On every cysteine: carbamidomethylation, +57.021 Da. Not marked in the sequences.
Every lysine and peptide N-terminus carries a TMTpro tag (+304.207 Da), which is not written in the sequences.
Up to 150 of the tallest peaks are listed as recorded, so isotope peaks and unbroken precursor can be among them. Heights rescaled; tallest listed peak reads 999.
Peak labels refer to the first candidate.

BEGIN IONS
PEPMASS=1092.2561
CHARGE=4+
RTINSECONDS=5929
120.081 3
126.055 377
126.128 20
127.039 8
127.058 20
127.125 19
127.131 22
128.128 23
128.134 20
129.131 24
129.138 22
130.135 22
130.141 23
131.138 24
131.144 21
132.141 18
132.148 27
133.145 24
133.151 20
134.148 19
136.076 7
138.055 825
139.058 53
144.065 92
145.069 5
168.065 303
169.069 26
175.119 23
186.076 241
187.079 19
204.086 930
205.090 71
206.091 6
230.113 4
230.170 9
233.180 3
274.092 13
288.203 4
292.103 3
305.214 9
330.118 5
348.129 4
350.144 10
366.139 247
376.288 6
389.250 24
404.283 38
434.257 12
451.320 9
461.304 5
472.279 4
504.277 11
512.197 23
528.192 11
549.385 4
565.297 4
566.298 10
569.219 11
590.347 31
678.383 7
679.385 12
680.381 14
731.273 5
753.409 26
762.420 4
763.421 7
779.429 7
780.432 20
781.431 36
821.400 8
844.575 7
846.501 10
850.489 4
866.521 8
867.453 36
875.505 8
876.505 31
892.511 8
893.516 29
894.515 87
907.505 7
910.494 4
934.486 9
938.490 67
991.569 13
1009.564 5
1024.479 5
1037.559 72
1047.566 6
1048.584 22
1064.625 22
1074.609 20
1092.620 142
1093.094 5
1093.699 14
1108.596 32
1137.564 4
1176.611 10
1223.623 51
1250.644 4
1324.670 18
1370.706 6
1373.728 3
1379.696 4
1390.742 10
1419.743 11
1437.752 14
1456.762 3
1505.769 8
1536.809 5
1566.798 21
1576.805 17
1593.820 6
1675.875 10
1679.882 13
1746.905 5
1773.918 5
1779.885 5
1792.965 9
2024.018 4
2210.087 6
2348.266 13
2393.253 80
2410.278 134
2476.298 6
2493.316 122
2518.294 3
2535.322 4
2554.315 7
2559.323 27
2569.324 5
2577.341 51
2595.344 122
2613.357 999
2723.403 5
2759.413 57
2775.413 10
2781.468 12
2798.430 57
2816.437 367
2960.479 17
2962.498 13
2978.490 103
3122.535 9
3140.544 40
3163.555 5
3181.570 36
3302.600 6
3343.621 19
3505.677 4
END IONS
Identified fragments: y1 = 175.119; y3 = 389.250; y4 = 504.277; b1 = 404.283; b3 = 590.347; b4 = 753.409; b5 = 867.453; b6 = 938.490; b7 = 1037.559; b8 = 1108.596; b9 = 1223.623; b10 = 1324.670; b11 = 1437.752; b12 = 1566.798; b13 = 1679.882; b11-H2O = 1419.743; a6 = 910.494; a7 = 1009.564; ox HexNAc fragment = 138.055; ox HexNAc fragment = 144.065; ox HexNAc-2H2O = 168.065; ox HexNAc-H2O = 186.076; ox HexNAc = 204.086; ox HexHexNAc = 366.139; ox HexHexNAcFuc = 512.197; ox Hex2HexNAc = 528.192; Y0 = 2410.278; Y1 = 2613.357; Y1+Fuc = 2759.413; Y2 = 2816.437; Y2+Fuc = 2962.498; Y3 = 2978.490; Y4 = 3140.544; tag ion = 305.214; reporter = 126.128; reporter = 127.125; reporter = 127.131; reporter = 128.128; reporter = 128.134; reporter = 129.131; reporter = 129.138; reporter = 130.135; reporter = 130.141; reporter = 131.138; reporter = 131.144; reporter = 132.141; reporter = 132.148; reporter = 133.145; reporter = 133.151; reporter = 134.148; ox HexNAc fragment isotope = 139.058; ox HexNAc fragment isotope = 145.069; ox HexNAc-2H2O isotope = 169.069; ox HexNAc-H2O isotope = 187.079; ox HexNAc isotope = 205.090; ox HexNAc 2nd isotope = 206.091
Leading candidate: VGEYNAVADTLEIINDTIR, glycosylated (about 1956 Da of glycan, composition uncertain) (90%)

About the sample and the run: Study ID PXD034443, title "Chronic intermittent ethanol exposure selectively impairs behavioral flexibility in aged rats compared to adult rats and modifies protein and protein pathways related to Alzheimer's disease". organism=Rattus norvegicus. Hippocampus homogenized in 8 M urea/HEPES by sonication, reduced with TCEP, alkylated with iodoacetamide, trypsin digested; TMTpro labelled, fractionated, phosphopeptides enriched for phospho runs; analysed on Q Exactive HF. Recorded for this sample: material: hippocampus; time: young adult (8 weeks old at start); tmt mix: ethanol gavage and water gavage rats; fraction: 19. enzyme=trypsin. Instrument | Q Exactive HF.